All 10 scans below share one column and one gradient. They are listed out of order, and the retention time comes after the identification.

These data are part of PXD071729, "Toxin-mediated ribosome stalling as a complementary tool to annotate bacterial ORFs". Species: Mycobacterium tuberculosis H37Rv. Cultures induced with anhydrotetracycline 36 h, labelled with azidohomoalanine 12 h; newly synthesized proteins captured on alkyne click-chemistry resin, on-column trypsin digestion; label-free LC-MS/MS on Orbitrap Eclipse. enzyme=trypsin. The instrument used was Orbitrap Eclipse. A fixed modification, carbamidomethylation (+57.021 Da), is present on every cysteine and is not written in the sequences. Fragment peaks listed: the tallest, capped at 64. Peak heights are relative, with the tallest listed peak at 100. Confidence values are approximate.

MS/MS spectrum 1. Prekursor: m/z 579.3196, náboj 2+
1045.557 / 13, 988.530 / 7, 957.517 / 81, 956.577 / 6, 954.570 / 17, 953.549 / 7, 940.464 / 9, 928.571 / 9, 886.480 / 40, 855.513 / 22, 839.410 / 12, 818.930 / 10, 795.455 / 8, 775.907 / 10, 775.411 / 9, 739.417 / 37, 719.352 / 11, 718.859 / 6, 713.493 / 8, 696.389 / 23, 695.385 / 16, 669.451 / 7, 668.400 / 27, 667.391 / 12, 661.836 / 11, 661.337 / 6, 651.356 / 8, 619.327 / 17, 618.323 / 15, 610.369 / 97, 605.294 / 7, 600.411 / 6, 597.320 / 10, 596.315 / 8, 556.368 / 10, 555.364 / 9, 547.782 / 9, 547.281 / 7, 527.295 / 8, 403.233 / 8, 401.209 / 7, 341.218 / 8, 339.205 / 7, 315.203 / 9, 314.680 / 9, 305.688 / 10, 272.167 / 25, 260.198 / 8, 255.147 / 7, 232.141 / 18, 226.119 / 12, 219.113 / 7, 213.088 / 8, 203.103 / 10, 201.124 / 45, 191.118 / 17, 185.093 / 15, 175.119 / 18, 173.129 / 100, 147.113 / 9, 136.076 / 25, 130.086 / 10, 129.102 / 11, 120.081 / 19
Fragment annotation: 175.119: y1 +R | 610.369: y5 | 305.688: y5++ | 739.417: y6 +E | 957.517: y8 +AF | 201.124: b2 +SI | 255.147: y2-NH3 | 527.295: y9-NH3++ | 173.129: a2 | 191.118: internal AF-CO | 219.113: internal AF | 226.119: internal PQ | 339.205: internal PQL | 120.081: imm(F)
Assignment: SIAFEPQLPR (99%)
Elution time: 87.5 minutes

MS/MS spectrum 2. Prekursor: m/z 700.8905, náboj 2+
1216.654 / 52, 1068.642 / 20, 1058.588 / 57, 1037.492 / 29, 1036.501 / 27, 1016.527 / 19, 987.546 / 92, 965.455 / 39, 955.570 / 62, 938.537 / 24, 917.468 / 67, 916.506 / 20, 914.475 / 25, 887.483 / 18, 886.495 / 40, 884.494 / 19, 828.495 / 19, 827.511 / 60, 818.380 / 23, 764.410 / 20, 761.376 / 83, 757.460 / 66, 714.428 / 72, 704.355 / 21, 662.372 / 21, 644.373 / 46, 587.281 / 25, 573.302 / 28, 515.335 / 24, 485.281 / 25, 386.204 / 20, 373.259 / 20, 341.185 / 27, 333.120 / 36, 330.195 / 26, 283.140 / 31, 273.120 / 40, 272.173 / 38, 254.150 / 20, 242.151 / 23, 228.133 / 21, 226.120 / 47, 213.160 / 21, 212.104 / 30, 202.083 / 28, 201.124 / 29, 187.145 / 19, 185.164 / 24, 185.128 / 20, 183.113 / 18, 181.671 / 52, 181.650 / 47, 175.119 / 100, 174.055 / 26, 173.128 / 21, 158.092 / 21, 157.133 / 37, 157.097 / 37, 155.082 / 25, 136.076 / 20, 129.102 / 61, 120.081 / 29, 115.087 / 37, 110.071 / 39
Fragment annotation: 175.119: y1 +R | 515.335: y4 +QVL | 644.373: y5 +E | 757.460: y6 +I | 886.495: y7 +E | 987.546: y8 +T | 1058.588: y9 +A | 1216.654: y11 +GT | 185.128: b2 +LA | 242.151: b3 +G | 158.092: y1-NH3 | 157.133: a2
Assignment: LAGTATEIEQVLR (99%)
Elution time: 93.4 minutes

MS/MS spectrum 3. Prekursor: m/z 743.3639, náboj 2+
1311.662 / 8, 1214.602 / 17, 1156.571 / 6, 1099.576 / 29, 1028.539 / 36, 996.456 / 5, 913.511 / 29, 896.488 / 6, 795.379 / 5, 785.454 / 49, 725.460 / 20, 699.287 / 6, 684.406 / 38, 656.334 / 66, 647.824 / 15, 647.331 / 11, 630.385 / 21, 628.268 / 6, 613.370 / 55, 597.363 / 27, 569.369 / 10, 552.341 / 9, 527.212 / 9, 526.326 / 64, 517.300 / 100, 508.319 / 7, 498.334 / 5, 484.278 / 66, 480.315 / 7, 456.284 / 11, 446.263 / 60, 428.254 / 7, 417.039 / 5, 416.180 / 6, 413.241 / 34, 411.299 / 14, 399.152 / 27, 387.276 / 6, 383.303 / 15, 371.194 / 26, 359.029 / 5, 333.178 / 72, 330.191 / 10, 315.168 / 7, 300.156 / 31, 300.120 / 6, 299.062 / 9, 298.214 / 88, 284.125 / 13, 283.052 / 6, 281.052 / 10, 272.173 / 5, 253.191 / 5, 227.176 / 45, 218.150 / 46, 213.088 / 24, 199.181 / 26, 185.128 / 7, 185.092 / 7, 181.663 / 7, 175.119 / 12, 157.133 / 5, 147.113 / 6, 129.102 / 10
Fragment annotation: 175.119: y1 +R | 387.276: y3 +VL | 613.370: y5 +PE | 684.406: y6 +A | 785.454: y7 +T | 913.511: y8 +Q | 1028.539: y9 +D | 1099.576: y10 +A | 1214.602: y11 +D | 1311.662: y12 +P | 656.334: y12++ | 896.488: y8-NH3 | 647.331: y12-H2O++ | 647.824: y12-NH3++ | 284.125: internal PDA | 300.120: internal SPD | 399.152: internal PDAD | 416.180: internal ADQT | 527.212: internal PDADQ
Assignment: SSPDADQTAPEVLR (99%)
Elution time: 53.9 minutes

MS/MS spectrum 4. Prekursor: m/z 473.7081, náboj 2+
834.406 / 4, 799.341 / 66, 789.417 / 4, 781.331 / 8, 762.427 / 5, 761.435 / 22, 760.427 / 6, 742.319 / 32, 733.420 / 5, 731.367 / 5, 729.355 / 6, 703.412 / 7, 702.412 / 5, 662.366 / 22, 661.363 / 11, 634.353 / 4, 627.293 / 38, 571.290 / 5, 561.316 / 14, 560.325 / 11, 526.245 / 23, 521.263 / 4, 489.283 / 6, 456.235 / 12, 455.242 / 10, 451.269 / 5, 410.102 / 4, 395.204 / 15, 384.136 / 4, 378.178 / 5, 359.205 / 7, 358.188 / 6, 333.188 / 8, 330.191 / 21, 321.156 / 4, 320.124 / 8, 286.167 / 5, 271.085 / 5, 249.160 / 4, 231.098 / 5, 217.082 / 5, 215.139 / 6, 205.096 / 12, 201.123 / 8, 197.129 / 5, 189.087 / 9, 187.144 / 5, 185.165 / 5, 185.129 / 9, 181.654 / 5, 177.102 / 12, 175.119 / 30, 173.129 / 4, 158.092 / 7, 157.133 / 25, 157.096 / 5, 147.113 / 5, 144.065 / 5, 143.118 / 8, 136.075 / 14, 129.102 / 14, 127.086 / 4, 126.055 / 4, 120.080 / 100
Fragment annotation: 175.119: y1 +R | 395.204: y3 +GY | 526.245: y4 +M | 627.293: y5 +T | 742.319: y6 +D | 799.341: y7 +G | 205.096: b2 +FG | 320.124: b3 +D | 158.092: y1-NH3 | 321.156: y2-NH3 | 378.178: y3-NH3 | 781.331: y7-H2O | 177.102: a2 | 189.087: internal DT-CO | 217.082: internal DT | 120.080: imm(F) | 136.075: imm(Y)
Assignment: FGDTMGYR (99%)
Elution time: 47.2 minutes

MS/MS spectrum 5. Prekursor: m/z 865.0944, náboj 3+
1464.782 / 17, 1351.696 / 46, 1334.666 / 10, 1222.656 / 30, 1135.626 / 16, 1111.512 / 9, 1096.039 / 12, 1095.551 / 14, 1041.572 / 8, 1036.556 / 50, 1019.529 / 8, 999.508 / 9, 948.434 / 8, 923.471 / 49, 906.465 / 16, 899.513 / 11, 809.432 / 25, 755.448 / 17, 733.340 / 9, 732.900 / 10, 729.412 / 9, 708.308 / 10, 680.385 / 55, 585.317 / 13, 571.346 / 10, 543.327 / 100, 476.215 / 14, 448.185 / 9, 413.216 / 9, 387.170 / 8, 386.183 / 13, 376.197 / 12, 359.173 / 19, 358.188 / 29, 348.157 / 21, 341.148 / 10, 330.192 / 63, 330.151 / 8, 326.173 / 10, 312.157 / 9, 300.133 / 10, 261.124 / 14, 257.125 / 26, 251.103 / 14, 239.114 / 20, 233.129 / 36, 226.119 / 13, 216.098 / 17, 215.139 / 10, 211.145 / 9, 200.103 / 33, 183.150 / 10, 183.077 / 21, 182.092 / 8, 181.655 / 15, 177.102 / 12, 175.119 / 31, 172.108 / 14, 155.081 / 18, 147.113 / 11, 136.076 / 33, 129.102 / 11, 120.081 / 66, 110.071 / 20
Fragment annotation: 175.119: y1 +R | 543.327: y5 | 680.385: y6 +H | 809.432: y7 +E | 923.471: y8 +N | 1036.556: y9 +L | 1135.626: y10 +V | 1222.656: y11 +S | 1351.696: y12 +E | 1464.782: y13 +I | 732.900: y13++ | 1095.551: y19++ | 200.103: b2 +QA | 257.125: b3 +G | 1019.529: y9-NH3 | 1334.666: y12-NH3 | 182.092: b2-H2O | 183.077: b2-NH3 | 239.114: b3-H2O | 386.183: b4-H2O | 387.170: b4-NH3 | 733.340: b7-H2O | 172.108: a2 | 216.098: internal SQ | 233.129: internal PY-CO | 251.103: internal YS | 261.124: internal PY | 348.157: internal PYS | 476.215: internal PYSQ | 110.071: imm(H) | 120.081: imm(F) | 136.076: imm(Y)
Assignment: QAGFPYSQSYIESVLNEHPATVR (99%)
Elution time: 106.3 minutes

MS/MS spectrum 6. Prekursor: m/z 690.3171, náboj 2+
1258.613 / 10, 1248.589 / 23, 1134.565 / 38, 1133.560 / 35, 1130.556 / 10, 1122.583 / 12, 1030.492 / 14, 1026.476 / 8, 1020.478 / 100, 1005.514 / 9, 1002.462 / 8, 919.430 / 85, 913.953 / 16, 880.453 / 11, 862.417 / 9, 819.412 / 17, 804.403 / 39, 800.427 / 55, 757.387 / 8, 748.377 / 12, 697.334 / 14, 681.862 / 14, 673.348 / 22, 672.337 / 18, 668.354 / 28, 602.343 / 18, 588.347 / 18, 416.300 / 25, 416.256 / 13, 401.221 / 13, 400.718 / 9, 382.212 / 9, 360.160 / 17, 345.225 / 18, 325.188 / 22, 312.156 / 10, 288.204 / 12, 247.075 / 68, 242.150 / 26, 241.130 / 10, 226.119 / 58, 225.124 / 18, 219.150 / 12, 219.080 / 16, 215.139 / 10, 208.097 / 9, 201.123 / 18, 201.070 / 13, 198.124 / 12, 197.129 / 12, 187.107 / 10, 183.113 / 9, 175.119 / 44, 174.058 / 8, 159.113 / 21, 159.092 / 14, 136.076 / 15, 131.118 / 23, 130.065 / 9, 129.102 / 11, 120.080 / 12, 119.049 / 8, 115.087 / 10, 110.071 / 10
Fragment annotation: 175.119: y1 +R | 345.225: y3 +AV | 602.343: y5 +WA | 804.403: y7 +DS | 919.430: y8 +D | 1020.478: y9 +T | 1133.560: y10 +L | 1248.589: y11 +D | 247.075: b2 +MD | 360.160: b3 +L | 1002.462: y9-H2O | 219.080: a2 | 197.129: internal LT-H2O | 215.139: internal LT | 242.150: internal AAV | 159.092: imm(W) | 1134.565: y10 isotope
Assignment: MDLTDDSWAAVR (99%)
Elution time: 86.5 minutes

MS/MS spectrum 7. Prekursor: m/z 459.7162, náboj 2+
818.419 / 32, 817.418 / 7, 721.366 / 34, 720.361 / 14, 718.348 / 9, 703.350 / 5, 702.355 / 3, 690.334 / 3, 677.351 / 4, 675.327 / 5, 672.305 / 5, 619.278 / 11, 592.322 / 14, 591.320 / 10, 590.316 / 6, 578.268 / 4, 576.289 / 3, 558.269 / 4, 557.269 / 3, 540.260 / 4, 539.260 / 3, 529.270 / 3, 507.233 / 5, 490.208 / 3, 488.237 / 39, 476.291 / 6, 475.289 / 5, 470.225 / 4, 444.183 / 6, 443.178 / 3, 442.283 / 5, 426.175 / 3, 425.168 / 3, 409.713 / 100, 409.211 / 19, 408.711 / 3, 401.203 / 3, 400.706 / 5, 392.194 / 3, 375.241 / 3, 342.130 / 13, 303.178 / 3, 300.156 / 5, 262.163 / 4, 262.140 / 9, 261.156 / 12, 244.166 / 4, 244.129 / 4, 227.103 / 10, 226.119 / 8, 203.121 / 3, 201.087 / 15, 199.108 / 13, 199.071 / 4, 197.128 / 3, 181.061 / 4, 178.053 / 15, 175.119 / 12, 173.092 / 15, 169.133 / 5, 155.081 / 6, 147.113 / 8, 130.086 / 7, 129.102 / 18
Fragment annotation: 147.113: y1 +K | 262.140: y2 +D | 488.237: y4 +PE | 619.278: y5 +M | 718.348: y6 +V | 201.087: b2 +AE | 300.156: b3 +V | 129.102: y1-H2O | 130.086: y1-NH3 | 244.129: y2-H2O | 470.225: y4-H2O | 173.092: a2 | 342.130: internal PED
Assignment: AEVMPEDK (99%)
Elution time: 30.8 minutes

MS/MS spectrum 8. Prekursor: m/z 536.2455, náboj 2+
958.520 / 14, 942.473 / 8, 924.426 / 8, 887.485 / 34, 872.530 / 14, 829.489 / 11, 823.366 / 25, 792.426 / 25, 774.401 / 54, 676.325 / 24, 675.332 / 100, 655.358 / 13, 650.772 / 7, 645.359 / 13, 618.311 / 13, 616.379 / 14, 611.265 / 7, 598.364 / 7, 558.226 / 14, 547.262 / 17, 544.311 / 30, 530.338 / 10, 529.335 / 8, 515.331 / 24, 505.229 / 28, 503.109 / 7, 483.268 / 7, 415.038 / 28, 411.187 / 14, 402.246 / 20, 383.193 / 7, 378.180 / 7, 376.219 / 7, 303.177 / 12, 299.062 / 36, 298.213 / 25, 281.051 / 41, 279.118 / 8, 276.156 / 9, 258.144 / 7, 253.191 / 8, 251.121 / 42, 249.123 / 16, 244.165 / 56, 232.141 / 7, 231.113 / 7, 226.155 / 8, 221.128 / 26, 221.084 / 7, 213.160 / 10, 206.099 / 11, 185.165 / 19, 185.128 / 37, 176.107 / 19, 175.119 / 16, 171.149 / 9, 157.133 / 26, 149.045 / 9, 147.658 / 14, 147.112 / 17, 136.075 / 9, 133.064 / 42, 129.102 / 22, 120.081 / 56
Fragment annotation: 147.112: y1 +K | 244.165: y2 +P | 547.262: y5 +MGD | 823.366: y7 +FE | 924.426: y8 +T | 249.123: b2 +FT | 129.102: y1-H2O | 226.155: y2-H2O | 231.113: b2-H2O | 378.180: b3-H2O | 221.128: a2 | 120.081: imm(F)
Assignment: FTFEMGDPK (99%)
Probably mixed in: LALVGLGGDEK (2+, m/z 536.31): 185.128: b2 | 276.156: y2 | 298.213: b3 | 505.229: y5 | 618.311: y6 | 675.332: y7 | 774.401: y8 | 887.485: y9 | 958.520: y10
Elution time: 74.8 minutes

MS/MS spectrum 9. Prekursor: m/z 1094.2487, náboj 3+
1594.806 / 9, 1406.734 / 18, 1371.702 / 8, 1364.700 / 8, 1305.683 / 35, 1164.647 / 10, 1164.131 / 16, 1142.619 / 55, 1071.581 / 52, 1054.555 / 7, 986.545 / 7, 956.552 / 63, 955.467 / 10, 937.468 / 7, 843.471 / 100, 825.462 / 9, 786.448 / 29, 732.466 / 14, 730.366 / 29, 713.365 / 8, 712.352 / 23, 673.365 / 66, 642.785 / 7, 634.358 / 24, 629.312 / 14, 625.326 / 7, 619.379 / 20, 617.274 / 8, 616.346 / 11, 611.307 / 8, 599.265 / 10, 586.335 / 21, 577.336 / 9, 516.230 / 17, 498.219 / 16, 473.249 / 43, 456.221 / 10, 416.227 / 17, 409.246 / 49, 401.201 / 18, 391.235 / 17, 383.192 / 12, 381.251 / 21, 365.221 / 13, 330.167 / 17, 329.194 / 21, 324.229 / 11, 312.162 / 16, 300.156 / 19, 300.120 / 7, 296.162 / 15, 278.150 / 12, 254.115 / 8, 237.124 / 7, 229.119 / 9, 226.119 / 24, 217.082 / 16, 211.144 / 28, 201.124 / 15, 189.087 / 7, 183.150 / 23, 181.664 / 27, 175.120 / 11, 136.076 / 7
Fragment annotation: 175.120: y1 +R | 329.194: y3 +GP | 416.227: y4 +S | 473.249: y5 +G | 237.124: y5++ | 586.335: y6 +L | 673.365: y7 +S | 786.448: y8 +I | 843.471: y9 +G | 956.552: y10 +L | 1071.581: y11 +D | 1142.619: y12 +A | 1305.683: y13 +Y | 1406.734: y14 +T | 1594.806: y16 +ST | 217.082: b2 +SE | 330.167: b3 +L | 401.201: b4 +A | 516.230: b5 +D | 629.312: b6 +L | 730.366: b7 +T | 955.467: b9 +PQ | 312.162: y3-NH3 | 456.221: y5-NH3 | 825.462: y9-H2O | 1054.555: y11-NH3 | 383.192: b4-H2O | 498.219: b5-H2O | 611.307: b6-H2O | 712.352: b7-H2O | 937.468: b9-H2O | 189.087: a2 | 183.150: internal IP-CO | 201.124: internal IS | 211.144: internal IP | 226.119: internal PQ | 229.119: internal DL | 278.150: internal PPT-H2O | 296.162: internal PPT | 300.156: internal LAD | 324.229: internal IPI | 409.246: internal PPTI | 619.379: internal PPTIPI | 634.358: internal PQPPTI | 136.076: imm(Y)
Assignment: SELADLTPQPPTIPIISTTYADLGISLGSGPR (99%)
Elution time: 121.8 minutes

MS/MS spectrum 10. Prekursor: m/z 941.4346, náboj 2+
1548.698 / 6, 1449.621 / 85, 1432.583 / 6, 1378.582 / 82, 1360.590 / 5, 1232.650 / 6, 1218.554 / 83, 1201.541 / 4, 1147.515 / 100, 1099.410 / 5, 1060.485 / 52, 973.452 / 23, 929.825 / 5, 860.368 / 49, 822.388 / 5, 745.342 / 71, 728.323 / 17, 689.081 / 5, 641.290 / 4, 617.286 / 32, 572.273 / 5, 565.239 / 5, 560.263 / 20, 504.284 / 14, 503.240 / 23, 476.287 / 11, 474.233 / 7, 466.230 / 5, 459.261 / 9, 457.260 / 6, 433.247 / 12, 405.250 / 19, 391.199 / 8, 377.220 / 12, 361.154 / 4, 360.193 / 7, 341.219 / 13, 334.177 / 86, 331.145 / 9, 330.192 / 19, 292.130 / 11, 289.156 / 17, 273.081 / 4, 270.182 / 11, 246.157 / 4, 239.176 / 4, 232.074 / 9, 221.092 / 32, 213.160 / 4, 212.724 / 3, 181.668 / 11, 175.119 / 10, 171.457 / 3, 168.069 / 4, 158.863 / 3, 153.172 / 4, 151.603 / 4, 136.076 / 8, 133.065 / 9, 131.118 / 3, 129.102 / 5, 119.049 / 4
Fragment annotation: 175.119: y1 +R | 246.157: y2 +A | 503.240: y4 +PC | 560.263: y5 +G | 617.286: y6 +G | 745.342: y7 +Q | 860.368: y8 +D | 973.452: y9 +L | 1060.485: y10 +S | 1147.515: y11 +S | 1218.554: y12 +A | 1378.582: y13 +C | 1449.621: y14 +A | 1548.698: y15 +V | 221.092: b2 +YG | 334.177: b3 +L | 433.247: b4 +V | 504.284: b5 +A | 822.388: b8 +CAS | 1432.583: y14-NH3 | 405.250: a4 | 476.287: a5 | 213.160: internal LV | 232.074: internal AC | 270.182: internal GLV | 331.145: internal VAC | 341.219: internal GLVA | 136.076: imm(Y)
Assignment: YGLVACASSLDQGGPCAR (99%)
Elution time: 76.9 minutes